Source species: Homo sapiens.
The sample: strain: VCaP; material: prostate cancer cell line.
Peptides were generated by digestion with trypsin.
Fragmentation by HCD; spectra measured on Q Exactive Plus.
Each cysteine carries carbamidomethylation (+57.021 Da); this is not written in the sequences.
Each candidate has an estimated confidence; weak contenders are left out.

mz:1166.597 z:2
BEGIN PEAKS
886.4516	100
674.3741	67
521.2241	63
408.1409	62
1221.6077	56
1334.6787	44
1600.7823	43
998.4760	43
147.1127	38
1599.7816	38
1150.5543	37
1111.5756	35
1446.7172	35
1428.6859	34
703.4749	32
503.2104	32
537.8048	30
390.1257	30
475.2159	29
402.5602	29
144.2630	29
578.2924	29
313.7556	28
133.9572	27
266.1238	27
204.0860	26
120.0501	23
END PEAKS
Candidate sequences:
- EYDLIVHQLATYPDVNNSIK: 0.90
Modifications: none
Elemental formula: C105H162N26O34
Calculated mass: 2331.1747 Da
Cleavages seen: 9 of 19
Organism: Homo sapiens
Observed mass: 2331.179 Da
Order taken from the database: E1-D3, I5-V6, H7-Q8, T11-Y12, P13-D14, V15-I19
Explained peaks: y1 = 147.1127, internal HQ = 266.1238, b3-H2O = 390.1257, b3 = 408.1409, internal YPDV = 475.2159, b4-H2O = 503.2104, b4 = 521.2241, y6 = 674.3741, y8 = 886.4516, b8 = 998.4760, b9 = 1111.5756, y10 = 1150.5543, y11 = 1221.6077, y12 = 1334.6787, b12-H2O = 1428.6859, b12 = 1446.7172, y14 = 1599.7816, y14 13C = 1600.7823